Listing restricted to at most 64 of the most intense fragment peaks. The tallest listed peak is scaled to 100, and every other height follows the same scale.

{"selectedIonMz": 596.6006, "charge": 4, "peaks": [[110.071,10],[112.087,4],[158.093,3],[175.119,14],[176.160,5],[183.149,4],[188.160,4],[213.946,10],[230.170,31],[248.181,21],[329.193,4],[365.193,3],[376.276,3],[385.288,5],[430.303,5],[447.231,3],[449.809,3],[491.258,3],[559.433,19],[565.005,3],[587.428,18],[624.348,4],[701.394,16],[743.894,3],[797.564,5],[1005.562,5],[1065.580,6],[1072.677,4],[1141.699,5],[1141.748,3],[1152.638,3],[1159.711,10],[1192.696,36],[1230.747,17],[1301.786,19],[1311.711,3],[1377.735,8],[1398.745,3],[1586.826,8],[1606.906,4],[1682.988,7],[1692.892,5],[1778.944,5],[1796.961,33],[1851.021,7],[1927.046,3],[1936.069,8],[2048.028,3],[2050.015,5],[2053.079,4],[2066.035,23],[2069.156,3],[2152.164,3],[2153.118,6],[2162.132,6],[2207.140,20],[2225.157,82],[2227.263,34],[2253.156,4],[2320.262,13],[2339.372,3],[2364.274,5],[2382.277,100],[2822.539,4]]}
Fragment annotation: 175.119 -> y1, 491.258 -> y4, 701.394 -> y6, 329.193 -> y8+++, 1311.711 -> y12, 1398.745 -> y13, 1586.826 -> y15, 1796.961 -> y17, 587.428 -> b1, 797.564 -> b3, 449.809 -> b4++, 1072.677 -> b6, 1159.711 -> b7, 1230.747 -> b8, 1301.786 -> b9, 1682.988 -> b12, 158.093 -> y1-NH3, 1065.580 -> y9-NH3, 1778.944 -> y17-H2O, 1141.699 -> b7-H2O, 559.433 -> a1, 112.087 -> imm. R-NH3, 230.170 -> tag ion
ID: [TMT6plex]-K[TMT6plex]PLTSSSAAPQRPISTQR, probability 99%
Elemental formula: C97[13C]8H181N29[15N]2O31
Share of listed intensity explained: 33%
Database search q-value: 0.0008
Protein: Microtubule-associated protein RP/EB family member 1 (MAPRE1, Q15691)
Protein positions: 151-168
Precursor neutral mass: 2382.373 Da
Order taken from the database: P2-L3, Q11-R12, P13-I14, S15-Q17

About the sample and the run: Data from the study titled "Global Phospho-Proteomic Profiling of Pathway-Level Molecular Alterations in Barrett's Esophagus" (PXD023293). Species of origin: Homo sapiens. Conditions of this sample: material: esophageal biopsy; multiplexed: Barrett's esophagus, paired adjacent normal and non-Barrett's control biopsies. Enzyme: trypsin. Tandem mass spectra were obtained on Q Exactive HF-X. Charge deconvolution was applied to those fragments whose charge was readable.